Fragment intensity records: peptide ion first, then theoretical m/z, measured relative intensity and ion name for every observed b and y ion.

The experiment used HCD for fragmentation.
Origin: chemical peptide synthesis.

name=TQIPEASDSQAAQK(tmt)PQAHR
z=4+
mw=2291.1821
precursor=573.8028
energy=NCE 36
# mz, Rel. Int., annotation
175.119, 37.3, y1
230.114, 100.0, b2
304.667, 8.0, y5++
343.198, 14.7, b3
383.215, 4.0, y3
483.296, 10.7, y6++
511.274, 4.0, y4
547.325, 9.3, y7++
569.293, 10.7, b5
582.844, 28.0, y8++
608.326, 41.3, y5
618.362, 46.7, y9++
640.330, 10.7, b6
650.671, 25.3, y16+++
682.391, 18.7, y10++
725.907, 30.7, y11++
727.362, 6.7, b7
783.421, 16.0, y12++
826.937, 25.3, y13++
862.456, 56.0, y14++
926.977, 29.3, y15++
975.503, 5.3, y16++
//

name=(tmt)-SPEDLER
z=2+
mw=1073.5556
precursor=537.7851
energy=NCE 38
# mz, Rel. Int., annotation
175.119, 93.6, y1
304.162, 4.3, y2
317.202, 46.8, b1
379.688, 2.1, y6++
417.246, 89.4, y3
532.273, 14.9, y4
543.298, 17.0, b3
658.325, 100.0, b4
758.368, 25.5, y6
771.409, 17.0, b5
900.451, 17.0, b6
//

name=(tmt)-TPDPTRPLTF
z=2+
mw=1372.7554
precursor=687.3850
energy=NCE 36
# mz, Rel. Int., annotation
166.086, 2.0, y1
267.134, 4.0, y2
331.218, 28.0, b1
449.253, 5.0, b6++
477.271, 5.0, y4
543.298, 72.0, b3
604.845, 2.0, b9++
633.372, 1.0, y5
741.398, 2.0, b5
831.472, 100.0, y7
897.499, 1.0, b6
946.499, 2.0, y8
1043.552, 16.0, y9
//

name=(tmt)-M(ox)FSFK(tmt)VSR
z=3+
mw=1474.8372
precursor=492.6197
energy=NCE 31
# mz, Rel. Int., annotation
175.119, 100.0, y1
262.151, 6.0, y2
359.742, 5.0, y4++
361.219, 6.0, y3
377.206, 8.0, b1
433.276, 20.0, y5++
476.793, 11.0, y6++
524.274, 3.0, b2
550.327, 38.0, y7++
558.320, 33.0, b5++
607.854, 20.0, b6++
651.370, 26.0, b7++
865.546, 1.0, y5
1099.646, 6.0, y7
//

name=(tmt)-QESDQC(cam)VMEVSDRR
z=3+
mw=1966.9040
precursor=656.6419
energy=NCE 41
# mz, Rel. Int., annotation
166.114, 75.0, y2++
175.119, 79.0, y1
223.627, 2.0, y3++
267.143, 4.0, y4++
316.677, 11.0, y5++
331.220, 26.0, y2
358.229, 29.0, b1
381.199, 2.0, y6++
446.719, 6.0, y7++
487.271, 37.0, b2
533.279, 3.0, y4
574.303, 26.0, b3
576.268, 1.0, y9++
632.347, 2.0, y5
640.298, 13.0, y10++
689.330, 100.0, b4
741.327, 3.0, y12++
761.390, 3.0, y6
805.849, 2.0, y13++
817.389, 50.0, b5
892.431, 4.0, y7
977.420, 26.0, b6
991.499, 2.0, y8
1076.488, 7.0, b7
1207.528, 3.0, b8
1336.571, 2.0, b9
//

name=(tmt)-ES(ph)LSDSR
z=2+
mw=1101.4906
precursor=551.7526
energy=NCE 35
# mz, Rel. Int., annotation
175.119, 17.0, y1
262.151, 100.0, y2
359.213, 6.0, b1
464.210, 2.0, y4
526.211, 3.0, b2
577.294, 5.0, y5
841.354, 13.0, b5
//

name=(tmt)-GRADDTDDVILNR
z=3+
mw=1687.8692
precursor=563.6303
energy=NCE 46
# mz, Rel. Int., annotation
175.119, 70.0, y1
222.150, 22.0, b2++
257.669, 4.0, b3++
258.169, 2.0, y4++
287.192, 5.0, b1
289.162, 15.0, y2
315.182, 86.0, b4++
372.696, 66.0, b5++
402.246, 33.0, y3
423.219, 4.0, b6++
443.293, 2.0, b2
480.733, 30.0, b7++
514.330, 3.0, b3
515.330, 27.0, y4
538.246, 100.0, b8++
587.781, 8.0, b9++
588.281, 10.0, y10++
614.398, 23.0, y5
629.357, 5.0, b4
644.323, 1.0, b10++
729.425, 11.0, y6
744.384, 5.0, b5
844.452, 3.0, y7
945.500, 3.0, y8
960.458, 2.0, b7
1060.527, 2.0, y9
1075.485, 10.0, b8
1174.554, 2.0, b9
1175.554, 2.0, y10
//

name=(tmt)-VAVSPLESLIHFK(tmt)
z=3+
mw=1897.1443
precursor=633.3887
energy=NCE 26
# mz, Rel. Int., annotation
329.239, 6.0, b1
330.705, 85.0, y3++
376.276, 35.0, y1
387.247, 28.0, y4++
400.276, 3.0, b2
443.789, 6.0, y5++
487.305, 23.0, y6++
499.344, 7.0, b3
523.344, 70.0, y2
551.827, 3.0, y7++
586.376, 15.0, b4
656.895, 5.0, y9++
660.403, 100.0, y3
688.411, 60.0, b11++
700.411, 4.0, y10++
761.945, 25.0, b12++
773.487, 26.0, y4
785.464, 10.0, y12++
796.513, 7.0, b6
886.571, 2.0, y5
925.556, 13.0, b7
973.603, 3.0, y6
1012.588, 14.0, b8
1125.672, 19.0, b9
1238.756, 27.0, b10
//

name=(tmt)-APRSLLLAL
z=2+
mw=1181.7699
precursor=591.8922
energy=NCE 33
# mz, Rel. Int., annotation
132.102, 8.0, y1
203.139, 24.0, y2
301.207, 18.0, b1
316.223, 3.0, y3
321.200, 5.0, b4++
377.742, 7.0, b5++
434.284, 22.0, b6++
490.826, 66.0, b7++
526.345, 100.0, b8++
554.361, 2.0, b3
754.477, 3.0, b5
867.561, 7.0, b6
882.577, 12.0, y8
980.645, 10.0, b7
1051.682, 4.0, b8
//

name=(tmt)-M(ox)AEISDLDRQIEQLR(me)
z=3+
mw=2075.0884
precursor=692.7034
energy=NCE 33
# mz, Rel. Int., annotation
189.135, 41.0, y1
302.219, 7.0, y2
377.206, 5.0, b1
430.277, 15.0, y3
448.243, 3.0, b2
478.785, 58.0, y7++
536.299, 3.0, y8++
559.320, 11.0, y4
577.285, 9.0, b3
592.841, 100.0, y9++
638.824, 4.0, b9++
650.354, 4.0, y10++
690.369, 6.0, b4
702.853, 4.0, b10++
750.412, 12.0, y12++
800.462, 10.0, y6
823.917, 6.0, b12++
850.452, 14.0, y14++
887.946, 6.0, b13++
892.428, 26.0, b6
944.488, 5.0, b14++
1120.539, 5.0, b8
//

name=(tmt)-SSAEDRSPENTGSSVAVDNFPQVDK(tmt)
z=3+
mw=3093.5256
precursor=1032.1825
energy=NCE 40
# mz, Rel. Int., annotation
317.202, 12.0, b1
376.276, 100.0, y1
404.234, 8.0, b2
408.245, 3.0, y5++
438.225, 5.0, b6++
475.271, 9.0, b3
481.741, 2.0, b7++
491.303, 35.0, y2
590.371, 27.0, y3
594.788, 5.0, b9++
604.314, 12.0, b4
651.810, 3.0, b10++
718.430, 8.0, y4
719.341, 26.0, b5
730.844, 6.0, b12++
774.360, 12.0, b13++
815.482, 55.0, y5
817.876, 29.0, b14++
867.411, 13.0, b15++
875.442, 8.0, b6
902.929, 14.0, b16++
1009.977, 16.0, b18++
1066.998, 4.0, b19++
1076.594, 4.0, y7
1188.569, 4.0, b9
1191.621, 4.0, y8
1302.612, 4.0, b10
//

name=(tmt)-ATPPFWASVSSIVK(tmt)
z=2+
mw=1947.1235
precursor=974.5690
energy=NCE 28
# mz, Rel. Int., annotation
301.207, 21.0, b1
376.276, 27.0, y1
402.255, 81.0, b2
475.344, 15.0, y2
499.308, 1.0, b3
588.428, 4.0, y3
675.460, 6.0, y4
725.419, 1.0, y11++
743.429, 7.0, b5
762.492, 12.0, y5
773.945, 100.0, y12++
824.469, 11.0, y13++
861.561, 3.0, y6
929.508, 7.0, b6
948.593, 10.0, y7
1000.545, 6.0, b7
1019.630, 8.0, y8
1087.577, 2.0, b8
1205.709, 4.0, y9
1273.678, 1.0, b10
1360.710, 1.0, b11
1449.830, 3.0, y11
1473.794, 1.0, b12
1546.883, 14.0, y12
1572.862, 2.0, b13
1647.931, 2.0, y13
//